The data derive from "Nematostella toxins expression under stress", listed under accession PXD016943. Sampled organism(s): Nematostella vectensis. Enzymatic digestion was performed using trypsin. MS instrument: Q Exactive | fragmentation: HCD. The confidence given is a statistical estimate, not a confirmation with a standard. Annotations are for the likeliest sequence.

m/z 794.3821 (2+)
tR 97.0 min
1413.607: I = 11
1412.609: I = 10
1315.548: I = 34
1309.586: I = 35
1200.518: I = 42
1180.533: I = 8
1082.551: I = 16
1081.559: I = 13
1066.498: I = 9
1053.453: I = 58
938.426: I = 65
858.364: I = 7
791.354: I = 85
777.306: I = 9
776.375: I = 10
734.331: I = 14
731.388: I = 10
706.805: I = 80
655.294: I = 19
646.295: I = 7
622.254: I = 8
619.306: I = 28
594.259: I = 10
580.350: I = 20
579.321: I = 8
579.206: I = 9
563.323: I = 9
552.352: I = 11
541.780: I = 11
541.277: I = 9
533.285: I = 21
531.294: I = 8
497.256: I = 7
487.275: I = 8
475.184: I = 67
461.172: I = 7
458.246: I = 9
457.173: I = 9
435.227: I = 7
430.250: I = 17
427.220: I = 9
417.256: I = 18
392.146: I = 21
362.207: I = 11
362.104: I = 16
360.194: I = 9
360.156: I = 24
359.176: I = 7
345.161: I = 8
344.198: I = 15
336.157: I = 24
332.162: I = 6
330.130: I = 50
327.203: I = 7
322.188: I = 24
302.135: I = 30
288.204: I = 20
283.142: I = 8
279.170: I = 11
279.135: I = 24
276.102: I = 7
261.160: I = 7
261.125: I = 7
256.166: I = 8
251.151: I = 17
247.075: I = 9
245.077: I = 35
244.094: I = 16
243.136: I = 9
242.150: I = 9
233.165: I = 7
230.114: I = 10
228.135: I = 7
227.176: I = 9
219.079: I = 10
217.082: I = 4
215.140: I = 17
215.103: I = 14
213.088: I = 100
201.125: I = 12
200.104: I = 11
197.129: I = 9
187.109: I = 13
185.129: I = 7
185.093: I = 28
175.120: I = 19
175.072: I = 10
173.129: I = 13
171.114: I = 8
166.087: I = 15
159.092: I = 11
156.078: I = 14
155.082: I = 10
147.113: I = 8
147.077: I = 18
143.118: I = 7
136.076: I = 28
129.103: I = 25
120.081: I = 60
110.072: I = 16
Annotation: 166.09 is y1 +F | 279.17 is y2 +I | 251.15 is b2 +IH | 322.19 is b3 +A | 533.29 is b5 +PN | 731.39 is b7 +PT | 1066.50 is b10 +DGY | 1180.53 is b11 +N | 1309.59 is b12 +E | 655.29 is b12^2+ | 261.16 is y2-18 | 646.30 is b12-18^2+ | 110.07 is imm H | 120.08 is imm F | 136.08 is imm Y
Rank 1: IHAPNPTDGYNEIF
Probability correct: 90%
PTMs: none
Theoretical neutral mass: 1586.7365 Da
Explained intensity: 16%
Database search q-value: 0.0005
Protein match: Uncharacterized protein (NEMVEDRAFT_v1g243058, A7S5T2)
Protein positions: 182-195
Precursor neutral mass: 1586.750 Da
Specificity: one end was not made by the enzyme